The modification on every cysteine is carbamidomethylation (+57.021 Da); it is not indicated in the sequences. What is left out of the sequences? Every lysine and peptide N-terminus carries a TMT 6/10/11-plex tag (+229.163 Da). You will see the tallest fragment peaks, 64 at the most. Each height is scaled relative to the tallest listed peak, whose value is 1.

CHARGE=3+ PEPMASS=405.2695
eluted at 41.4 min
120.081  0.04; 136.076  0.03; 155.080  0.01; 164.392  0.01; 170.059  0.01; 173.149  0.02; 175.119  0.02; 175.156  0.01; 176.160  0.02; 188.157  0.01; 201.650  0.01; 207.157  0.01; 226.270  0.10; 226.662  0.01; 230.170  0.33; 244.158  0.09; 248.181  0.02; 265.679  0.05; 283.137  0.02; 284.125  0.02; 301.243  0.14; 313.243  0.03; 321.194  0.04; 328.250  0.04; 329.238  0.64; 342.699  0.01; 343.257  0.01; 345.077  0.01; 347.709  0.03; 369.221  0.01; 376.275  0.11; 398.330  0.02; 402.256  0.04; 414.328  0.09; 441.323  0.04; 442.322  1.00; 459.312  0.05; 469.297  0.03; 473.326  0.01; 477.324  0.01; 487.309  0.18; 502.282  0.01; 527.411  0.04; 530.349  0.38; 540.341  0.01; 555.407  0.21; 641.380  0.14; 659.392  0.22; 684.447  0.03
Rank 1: VLIEAT[Dehydrated]K
Match confidence: 85%
Could also be: another sequence or form, probability 15%
Precursor mass error: +1.6 ppm; Intensity explained: 79%; Cleavages seen: 6 of 6; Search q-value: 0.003; Source protein: Armadillo repeat-containing protein 6 (ARMC6, Q6NXE6); Protein's organism: Homo sapiens; Measured neutral mass: 1212.787 Da; Order not shown by the fragments: none
Peak labels:
- y1, 376.275
- y2, 459.312
- y3, 530.349
- y3(2+), 265.679
- y4, 659.392
- b1, 329.238
- b2, 442.322
- b3, 555.407
- b4, 684.447
- y4-H2O, 641.380
- y4-H2O(2+), 321.194
- a1, 301.243
- a2, 414.328
- a3, 527.411
- int. AT[Dehydrated], 155.080
- int. EAT[Dehydrated], 284.125
- whole tag, 230.170

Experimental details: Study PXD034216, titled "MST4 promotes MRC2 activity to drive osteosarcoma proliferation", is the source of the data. The sample was obtained from Homo sapiens. Digestion was done with trypsin. Recorded with HCD fragmentation (instrument: Orbitrap Fusion).